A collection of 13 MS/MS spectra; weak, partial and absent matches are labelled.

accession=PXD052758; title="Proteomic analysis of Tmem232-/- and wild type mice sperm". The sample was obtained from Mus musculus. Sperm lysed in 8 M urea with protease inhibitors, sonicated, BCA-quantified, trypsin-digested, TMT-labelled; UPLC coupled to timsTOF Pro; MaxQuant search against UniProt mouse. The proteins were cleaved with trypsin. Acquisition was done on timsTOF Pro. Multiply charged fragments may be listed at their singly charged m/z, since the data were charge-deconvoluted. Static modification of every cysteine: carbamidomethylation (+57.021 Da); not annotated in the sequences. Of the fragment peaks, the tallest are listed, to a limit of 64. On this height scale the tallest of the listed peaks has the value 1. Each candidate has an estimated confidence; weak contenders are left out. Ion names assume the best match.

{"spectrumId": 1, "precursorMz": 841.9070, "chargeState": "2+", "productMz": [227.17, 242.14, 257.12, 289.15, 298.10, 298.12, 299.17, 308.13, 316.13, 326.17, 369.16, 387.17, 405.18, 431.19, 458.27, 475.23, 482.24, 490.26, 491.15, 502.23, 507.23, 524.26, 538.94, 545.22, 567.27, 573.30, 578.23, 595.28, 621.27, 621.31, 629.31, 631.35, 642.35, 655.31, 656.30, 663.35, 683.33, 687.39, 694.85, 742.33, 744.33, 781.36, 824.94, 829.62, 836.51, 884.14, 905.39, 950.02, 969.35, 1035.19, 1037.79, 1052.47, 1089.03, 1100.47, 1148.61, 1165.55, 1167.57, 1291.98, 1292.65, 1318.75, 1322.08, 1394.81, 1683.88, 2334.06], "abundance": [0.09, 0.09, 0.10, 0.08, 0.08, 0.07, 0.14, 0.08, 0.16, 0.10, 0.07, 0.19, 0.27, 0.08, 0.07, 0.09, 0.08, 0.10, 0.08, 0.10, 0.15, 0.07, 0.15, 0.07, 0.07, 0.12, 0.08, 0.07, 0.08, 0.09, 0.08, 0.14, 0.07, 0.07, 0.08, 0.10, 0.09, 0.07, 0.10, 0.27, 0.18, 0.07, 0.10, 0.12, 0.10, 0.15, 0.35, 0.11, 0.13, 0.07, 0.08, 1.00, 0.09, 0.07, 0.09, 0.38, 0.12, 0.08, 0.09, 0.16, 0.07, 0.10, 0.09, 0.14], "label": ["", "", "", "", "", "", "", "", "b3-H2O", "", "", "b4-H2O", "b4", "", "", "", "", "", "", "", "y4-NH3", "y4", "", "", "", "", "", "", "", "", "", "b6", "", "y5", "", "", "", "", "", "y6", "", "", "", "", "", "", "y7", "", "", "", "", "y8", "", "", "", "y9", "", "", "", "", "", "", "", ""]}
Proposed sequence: MTTALIFYSMAFMR, probability 99%
Modifications: none
Elemental formula: C77H119N17O19S3
Theoretical neutral mass: 1681.8030 Da
Organism: Mus musculus

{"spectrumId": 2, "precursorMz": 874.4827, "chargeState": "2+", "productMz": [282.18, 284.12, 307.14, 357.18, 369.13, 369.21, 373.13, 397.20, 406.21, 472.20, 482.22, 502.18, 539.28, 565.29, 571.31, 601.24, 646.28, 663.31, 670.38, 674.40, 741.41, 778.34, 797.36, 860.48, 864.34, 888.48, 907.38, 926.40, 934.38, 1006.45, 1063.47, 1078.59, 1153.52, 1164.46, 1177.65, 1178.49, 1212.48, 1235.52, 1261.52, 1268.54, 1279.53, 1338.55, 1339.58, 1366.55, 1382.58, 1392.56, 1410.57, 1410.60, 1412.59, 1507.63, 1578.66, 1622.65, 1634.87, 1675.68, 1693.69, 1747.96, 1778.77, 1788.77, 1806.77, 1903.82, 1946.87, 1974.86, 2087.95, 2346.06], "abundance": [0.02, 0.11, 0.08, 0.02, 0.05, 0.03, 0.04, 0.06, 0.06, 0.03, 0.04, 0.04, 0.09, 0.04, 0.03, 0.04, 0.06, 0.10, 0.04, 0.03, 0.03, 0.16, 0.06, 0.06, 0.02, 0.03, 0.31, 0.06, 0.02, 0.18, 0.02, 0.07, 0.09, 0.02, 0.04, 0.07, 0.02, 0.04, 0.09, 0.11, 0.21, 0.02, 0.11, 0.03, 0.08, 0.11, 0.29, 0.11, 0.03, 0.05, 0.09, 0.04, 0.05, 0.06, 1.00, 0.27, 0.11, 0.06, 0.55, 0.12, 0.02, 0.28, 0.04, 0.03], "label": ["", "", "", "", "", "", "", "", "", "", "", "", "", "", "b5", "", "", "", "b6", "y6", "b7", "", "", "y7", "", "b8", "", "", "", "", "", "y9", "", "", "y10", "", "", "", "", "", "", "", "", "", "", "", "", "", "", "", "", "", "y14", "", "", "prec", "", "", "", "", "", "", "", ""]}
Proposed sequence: LKAEEVAFWTELLAK, probability 90%
Modifications: none
Elemental formula: C83H130N18O23
Theoretical neutral mass: 1746.9556 Da

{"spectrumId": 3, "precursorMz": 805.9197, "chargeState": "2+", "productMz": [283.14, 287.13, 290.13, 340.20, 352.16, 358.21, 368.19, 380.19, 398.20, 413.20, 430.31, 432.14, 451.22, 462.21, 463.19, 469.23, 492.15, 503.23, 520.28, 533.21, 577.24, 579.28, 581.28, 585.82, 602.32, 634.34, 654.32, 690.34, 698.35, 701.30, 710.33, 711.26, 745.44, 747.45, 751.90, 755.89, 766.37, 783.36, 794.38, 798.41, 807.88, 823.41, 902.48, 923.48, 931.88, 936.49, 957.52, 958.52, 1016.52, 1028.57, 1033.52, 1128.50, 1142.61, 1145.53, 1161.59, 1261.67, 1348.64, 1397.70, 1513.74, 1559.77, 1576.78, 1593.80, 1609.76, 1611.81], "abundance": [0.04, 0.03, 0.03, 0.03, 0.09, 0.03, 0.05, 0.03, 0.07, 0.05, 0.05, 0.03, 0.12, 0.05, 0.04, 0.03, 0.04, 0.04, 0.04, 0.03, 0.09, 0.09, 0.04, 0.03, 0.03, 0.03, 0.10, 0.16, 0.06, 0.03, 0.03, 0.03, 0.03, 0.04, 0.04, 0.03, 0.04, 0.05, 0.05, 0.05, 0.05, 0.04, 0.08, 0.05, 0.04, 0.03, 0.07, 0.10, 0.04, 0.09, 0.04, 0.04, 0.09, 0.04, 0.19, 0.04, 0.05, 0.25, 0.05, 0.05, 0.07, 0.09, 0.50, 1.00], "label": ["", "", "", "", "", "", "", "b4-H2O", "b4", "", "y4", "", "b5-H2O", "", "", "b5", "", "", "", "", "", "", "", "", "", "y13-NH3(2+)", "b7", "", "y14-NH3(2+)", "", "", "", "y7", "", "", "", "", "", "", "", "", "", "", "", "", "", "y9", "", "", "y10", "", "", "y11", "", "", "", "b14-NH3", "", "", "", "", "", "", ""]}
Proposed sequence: TPQAANAPDLSDAIVK, probability 90%
Modifications: none
Elemental formula: C69H115N19O25
Theoretical neutral mass: 1609.8312 Da
Organism: Mus musculus

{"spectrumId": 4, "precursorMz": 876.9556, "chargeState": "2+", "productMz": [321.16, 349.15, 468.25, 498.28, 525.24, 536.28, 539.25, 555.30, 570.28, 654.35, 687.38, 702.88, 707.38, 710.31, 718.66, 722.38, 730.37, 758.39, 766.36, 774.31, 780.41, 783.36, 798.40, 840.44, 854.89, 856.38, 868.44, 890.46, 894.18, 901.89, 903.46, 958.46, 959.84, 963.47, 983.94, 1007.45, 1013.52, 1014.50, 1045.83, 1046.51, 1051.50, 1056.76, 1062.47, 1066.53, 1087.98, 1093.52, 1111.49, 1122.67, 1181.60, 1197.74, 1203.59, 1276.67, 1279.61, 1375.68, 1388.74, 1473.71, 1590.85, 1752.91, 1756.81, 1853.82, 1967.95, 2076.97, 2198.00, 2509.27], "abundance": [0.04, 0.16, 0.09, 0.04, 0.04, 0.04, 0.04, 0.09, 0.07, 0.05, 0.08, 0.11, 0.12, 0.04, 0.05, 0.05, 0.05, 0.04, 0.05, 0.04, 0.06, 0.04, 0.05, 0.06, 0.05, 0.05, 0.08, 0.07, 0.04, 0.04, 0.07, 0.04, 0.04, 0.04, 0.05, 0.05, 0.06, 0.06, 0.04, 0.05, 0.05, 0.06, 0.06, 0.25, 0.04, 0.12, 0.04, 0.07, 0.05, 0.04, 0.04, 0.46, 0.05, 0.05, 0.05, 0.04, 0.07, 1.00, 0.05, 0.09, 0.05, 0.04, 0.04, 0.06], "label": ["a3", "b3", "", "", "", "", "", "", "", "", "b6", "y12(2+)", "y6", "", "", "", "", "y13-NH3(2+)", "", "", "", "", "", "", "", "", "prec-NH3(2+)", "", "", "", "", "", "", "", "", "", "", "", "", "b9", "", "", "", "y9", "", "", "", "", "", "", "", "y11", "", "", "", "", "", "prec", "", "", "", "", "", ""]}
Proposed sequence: YGQKPLPFDSLNAFR, probability 90%
Modifications: none
Elemental formula: C82H121N21O22
Theoretical neutral mass: 1751.8995 Da
Organism: Mus musculus

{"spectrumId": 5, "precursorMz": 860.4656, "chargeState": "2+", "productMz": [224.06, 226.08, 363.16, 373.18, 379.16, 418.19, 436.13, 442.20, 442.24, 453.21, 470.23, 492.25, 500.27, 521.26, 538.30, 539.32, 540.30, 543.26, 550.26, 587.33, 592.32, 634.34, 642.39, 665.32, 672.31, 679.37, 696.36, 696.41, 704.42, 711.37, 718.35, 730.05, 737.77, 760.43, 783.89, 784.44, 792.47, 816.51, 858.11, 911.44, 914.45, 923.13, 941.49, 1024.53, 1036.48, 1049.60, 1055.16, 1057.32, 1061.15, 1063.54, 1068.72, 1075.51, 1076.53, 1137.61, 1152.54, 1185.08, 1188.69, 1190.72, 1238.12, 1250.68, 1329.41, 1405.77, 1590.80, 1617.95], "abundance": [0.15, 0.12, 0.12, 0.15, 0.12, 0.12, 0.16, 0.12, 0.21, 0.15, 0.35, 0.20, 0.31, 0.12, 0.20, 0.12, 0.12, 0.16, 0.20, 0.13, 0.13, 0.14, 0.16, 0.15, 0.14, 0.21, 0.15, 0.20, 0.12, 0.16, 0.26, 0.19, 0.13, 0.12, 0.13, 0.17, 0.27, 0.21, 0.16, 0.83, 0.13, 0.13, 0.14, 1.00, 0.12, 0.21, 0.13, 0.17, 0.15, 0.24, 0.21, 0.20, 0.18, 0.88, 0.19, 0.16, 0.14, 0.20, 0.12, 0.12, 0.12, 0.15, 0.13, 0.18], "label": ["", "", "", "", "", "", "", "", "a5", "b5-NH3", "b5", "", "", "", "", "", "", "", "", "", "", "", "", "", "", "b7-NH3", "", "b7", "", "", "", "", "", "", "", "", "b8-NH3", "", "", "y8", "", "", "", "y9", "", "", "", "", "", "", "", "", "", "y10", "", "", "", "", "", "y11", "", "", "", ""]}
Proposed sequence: LGNNALLLNSVMSAFR, probability 90%
Modifications: none
Elemental formula: C75H126N22O22S
Theoretical neutral mass: 1718.9138 Da
Organism: Mus musculus

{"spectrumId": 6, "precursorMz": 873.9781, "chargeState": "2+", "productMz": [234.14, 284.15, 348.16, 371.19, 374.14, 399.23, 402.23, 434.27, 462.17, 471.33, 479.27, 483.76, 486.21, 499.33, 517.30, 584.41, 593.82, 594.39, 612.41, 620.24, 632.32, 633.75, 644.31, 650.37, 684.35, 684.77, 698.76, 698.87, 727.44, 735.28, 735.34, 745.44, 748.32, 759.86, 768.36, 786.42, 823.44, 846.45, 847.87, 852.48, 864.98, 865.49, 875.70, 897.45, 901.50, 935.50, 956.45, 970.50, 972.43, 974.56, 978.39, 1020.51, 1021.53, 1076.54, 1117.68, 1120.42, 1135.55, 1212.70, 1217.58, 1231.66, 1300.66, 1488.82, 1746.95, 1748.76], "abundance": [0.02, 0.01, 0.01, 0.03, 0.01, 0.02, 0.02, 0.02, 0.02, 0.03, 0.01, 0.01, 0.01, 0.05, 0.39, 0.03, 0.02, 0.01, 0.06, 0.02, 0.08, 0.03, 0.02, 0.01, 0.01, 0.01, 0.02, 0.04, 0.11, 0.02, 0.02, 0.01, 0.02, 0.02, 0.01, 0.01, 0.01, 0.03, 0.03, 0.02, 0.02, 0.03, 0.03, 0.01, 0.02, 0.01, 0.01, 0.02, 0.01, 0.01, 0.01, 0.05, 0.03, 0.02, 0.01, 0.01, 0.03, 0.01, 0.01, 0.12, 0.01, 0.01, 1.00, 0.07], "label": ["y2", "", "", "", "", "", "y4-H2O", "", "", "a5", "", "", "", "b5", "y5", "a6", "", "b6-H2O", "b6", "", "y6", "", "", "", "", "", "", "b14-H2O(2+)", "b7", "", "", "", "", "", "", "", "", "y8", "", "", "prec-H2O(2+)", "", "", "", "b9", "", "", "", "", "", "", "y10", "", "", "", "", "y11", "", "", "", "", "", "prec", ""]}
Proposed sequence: KGSLLIDSSTIDPSVSK, probability 90%
Modifications: none
Elemental formula: C75H131N19O28
Theoretical neutral mass: 1745.9411 Da
Organism: Mus musculus

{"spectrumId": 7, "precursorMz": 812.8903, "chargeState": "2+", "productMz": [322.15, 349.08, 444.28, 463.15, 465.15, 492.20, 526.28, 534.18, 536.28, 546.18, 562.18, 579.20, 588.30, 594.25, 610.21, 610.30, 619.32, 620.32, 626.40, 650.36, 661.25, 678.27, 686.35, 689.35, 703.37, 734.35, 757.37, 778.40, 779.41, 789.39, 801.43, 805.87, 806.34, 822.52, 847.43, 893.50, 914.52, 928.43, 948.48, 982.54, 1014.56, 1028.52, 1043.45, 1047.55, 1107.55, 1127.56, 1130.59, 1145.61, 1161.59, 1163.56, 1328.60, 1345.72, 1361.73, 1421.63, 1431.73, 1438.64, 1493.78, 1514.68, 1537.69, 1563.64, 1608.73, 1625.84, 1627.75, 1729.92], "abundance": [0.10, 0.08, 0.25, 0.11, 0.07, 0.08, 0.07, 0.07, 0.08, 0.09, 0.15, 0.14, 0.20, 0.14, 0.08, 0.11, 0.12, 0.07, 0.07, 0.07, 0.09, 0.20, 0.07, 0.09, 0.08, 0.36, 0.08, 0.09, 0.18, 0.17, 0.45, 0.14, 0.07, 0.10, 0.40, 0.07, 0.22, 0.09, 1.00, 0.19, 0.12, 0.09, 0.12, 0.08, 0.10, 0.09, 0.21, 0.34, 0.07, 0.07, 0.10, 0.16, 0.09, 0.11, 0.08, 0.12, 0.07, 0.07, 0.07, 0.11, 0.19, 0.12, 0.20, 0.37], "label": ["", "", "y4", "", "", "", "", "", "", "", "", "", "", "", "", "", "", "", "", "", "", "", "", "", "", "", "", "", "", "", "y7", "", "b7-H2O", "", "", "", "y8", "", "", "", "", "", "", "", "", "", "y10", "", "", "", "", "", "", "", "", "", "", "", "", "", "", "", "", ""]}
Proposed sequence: FSEMDTLLEDPVTK, probability 90%
Modifications: none
Elemental formula: C71H113N15O26S
Theoretical neutral mass: 1623.7702 Da
Organism: Mus musculus

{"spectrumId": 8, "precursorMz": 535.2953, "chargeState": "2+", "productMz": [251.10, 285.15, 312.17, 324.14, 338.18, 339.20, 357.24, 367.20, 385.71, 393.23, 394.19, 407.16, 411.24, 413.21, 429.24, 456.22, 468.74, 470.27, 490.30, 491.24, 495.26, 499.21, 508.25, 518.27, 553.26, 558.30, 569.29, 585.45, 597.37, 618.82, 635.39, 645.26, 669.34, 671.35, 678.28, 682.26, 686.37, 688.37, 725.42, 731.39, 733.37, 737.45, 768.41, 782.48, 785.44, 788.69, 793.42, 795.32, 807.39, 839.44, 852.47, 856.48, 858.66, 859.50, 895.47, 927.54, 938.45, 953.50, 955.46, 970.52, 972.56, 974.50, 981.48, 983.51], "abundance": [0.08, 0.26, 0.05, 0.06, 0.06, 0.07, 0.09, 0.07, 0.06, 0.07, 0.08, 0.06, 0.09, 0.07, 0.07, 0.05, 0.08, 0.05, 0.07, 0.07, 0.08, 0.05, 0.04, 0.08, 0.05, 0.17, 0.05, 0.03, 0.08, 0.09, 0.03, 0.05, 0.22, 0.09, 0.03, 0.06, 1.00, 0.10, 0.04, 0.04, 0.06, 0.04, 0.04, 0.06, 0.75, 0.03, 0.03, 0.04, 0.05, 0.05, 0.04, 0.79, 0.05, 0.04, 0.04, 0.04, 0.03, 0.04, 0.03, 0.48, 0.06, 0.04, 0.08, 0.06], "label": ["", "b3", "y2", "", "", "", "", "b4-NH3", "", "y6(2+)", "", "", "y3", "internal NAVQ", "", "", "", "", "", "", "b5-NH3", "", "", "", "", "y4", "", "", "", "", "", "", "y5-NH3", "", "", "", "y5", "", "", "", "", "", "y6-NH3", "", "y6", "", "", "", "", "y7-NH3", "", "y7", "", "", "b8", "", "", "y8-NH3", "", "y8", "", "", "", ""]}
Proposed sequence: VNAVQFVHR, probability 99%
Modifications: none
Elemental formula: C48H76N16O12
Theoretical neutral mass: 1068.5829 Da
Organism: Mus musculus

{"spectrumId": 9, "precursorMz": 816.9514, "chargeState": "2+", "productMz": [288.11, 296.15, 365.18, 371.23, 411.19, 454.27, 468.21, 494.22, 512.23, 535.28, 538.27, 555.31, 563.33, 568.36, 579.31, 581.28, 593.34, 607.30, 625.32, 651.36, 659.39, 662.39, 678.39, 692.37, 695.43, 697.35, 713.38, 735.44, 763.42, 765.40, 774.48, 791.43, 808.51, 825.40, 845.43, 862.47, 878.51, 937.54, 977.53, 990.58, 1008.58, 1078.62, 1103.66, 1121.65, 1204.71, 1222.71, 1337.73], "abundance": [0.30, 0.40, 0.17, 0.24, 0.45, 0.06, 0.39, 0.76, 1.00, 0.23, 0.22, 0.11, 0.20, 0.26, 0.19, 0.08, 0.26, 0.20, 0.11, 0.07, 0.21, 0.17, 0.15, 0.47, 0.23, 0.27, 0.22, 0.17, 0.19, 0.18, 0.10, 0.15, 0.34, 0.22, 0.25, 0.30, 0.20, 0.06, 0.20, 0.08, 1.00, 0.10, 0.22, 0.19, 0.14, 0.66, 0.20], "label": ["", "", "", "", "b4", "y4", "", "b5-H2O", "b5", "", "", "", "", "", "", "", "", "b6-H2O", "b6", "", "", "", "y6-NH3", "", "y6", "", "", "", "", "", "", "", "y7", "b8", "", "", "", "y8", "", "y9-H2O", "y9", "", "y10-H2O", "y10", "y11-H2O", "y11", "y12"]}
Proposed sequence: (pyro)-QLADTLAELQLHAVK, probability 99%
Modifications: cyclisation to pyroglutamate on the N-terminus
Elemental formula: C73H121N19O23
Theoretical neutral mass: 1631.8883 Da
Organism: Mus musculus

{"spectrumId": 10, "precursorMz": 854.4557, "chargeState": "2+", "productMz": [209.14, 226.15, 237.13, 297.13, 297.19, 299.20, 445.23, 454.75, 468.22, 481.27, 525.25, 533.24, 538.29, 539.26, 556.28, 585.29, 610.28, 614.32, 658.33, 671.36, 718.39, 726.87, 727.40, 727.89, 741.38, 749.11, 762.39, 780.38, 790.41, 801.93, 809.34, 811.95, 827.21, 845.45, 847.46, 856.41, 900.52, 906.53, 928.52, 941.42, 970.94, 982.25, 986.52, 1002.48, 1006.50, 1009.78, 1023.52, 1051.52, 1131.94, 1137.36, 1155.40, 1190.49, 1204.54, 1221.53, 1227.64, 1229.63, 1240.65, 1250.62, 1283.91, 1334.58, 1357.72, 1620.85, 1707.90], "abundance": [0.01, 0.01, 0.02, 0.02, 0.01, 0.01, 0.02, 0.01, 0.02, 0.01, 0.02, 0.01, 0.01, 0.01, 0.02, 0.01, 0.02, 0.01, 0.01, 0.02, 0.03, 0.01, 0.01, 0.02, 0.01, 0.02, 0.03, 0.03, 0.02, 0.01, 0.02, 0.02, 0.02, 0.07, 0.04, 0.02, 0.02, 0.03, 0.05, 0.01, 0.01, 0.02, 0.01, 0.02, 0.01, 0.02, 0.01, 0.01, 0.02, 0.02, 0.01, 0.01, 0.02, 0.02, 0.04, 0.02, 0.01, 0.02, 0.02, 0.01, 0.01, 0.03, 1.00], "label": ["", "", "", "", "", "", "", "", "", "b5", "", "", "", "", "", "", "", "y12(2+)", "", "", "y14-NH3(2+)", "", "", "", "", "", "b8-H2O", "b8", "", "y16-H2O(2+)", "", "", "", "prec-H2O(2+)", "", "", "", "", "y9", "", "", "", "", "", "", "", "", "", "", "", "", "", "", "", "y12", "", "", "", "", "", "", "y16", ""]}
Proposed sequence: SPAPKPSDLRPGDVSGK, probability 60% / anything else, probability 40%

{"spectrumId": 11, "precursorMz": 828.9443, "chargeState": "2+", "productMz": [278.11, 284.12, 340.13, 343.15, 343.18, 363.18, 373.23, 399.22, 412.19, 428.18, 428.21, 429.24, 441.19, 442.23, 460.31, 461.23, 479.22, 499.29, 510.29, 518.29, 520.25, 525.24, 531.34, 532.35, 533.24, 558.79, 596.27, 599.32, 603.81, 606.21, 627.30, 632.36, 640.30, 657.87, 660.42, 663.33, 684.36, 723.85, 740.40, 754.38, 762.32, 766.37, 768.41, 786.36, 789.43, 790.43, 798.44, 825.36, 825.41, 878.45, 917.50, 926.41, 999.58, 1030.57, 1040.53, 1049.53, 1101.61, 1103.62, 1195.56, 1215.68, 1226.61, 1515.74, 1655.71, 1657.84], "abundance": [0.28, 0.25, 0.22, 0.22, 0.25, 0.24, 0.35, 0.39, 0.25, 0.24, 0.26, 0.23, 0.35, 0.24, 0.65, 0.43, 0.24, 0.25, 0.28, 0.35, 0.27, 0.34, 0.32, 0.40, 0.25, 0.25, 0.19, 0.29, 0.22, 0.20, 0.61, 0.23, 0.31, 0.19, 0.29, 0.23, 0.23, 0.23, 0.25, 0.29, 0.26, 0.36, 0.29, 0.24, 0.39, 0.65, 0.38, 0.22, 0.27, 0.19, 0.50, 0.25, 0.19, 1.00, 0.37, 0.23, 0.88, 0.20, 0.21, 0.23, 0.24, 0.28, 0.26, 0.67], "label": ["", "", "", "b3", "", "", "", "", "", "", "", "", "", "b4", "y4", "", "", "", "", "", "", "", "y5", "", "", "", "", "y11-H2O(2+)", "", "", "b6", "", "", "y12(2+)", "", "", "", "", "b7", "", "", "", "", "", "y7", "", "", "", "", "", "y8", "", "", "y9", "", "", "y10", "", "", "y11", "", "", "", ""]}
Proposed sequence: NVEVNAIQEEASLLK, probability 99%
Modifications: none
Elemental formula: C71H121N19O26
Theoretical neutral mass: 1655.8730 Da
Organism: Mus musculus

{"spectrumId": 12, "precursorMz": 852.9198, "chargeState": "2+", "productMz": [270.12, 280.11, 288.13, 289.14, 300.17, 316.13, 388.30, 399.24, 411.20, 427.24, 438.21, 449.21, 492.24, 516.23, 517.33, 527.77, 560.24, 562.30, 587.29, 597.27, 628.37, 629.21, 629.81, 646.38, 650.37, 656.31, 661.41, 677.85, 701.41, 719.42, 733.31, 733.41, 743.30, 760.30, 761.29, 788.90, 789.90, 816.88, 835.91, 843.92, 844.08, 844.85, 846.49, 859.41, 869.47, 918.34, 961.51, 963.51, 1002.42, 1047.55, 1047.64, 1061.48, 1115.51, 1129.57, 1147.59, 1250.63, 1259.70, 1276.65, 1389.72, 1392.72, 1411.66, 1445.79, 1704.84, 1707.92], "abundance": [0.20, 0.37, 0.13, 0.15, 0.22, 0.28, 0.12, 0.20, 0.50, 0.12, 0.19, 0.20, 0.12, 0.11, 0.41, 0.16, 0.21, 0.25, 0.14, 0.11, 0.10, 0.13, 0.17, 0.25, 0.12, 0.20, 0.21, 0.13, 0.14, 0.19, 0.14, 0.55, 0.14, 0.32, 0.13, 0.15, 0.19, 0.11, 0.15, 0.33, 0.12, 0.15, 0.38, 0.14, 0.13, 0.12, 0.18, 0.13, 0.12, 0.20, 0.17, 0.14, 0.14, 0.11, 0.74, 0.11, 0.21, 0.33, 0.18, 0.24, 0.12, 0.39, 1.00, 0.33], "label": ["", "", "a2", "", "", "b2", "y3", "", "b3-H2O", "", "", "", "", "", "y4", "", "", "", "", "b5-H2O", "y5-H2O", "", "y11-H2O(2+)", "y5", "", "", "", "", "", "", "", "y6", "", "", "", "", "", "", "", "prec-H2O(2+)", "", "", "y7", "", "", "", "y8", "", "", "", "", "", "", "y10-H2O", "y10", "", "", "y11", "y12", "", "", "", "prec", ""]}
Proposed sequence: EWLEGEDLSEELKK, probability 99%
Modifications: none
Elemental formula: C75H117N17O28
Theoretical neutral mass: 1703.8254 Da
Organism: Mus musculus

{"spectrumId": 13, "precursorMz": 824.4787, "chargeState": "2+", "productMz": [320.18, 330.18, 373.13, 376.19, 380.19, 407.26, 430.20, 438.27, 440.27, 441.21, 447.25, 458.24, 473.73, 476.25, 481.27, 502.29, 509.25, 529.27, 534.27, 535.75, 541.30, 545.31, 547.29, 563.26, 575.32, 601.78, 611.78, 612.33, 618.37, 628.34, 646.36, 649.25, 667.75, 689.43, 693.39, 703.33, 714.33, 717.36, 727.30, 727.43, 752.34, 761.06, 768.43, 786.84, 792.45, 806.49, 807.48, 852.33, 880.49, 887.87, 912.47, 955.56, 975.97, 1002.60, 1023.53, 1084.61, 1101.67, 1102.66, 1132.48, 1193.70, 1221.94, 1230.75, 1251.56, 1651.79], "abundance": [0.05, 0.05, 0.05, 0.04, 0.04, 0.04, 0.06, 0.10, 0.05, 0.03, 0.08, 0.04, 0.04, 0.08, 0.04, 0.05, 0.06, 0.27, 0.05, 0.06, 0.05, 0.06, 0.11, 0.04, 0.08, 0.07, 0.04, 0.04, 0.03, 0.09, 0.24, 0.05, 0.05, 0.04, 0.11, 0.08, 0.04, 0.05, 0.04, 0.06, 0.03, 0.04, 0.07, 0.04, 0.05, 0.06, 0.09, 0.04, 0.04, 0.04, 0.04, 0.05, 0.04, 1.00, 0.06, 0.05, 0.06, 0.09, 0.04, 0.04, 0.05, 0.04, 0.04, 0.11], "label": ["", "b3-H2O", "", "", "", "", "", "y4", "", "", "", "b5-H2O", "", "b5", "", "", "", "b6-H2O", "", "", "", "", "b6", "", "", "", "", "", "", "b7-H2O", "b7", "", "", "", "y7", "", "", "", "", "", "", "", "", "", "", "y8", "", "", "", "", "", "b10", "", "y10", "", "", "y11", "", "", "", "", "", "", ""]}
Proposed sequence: TVFAGAVPVLPASPPPK, probability 90%
Modifications: none
Elemental formula: C79H126N18O20
Theoretical neutral mass: 1646.9396 Da
Organism: Mus musculus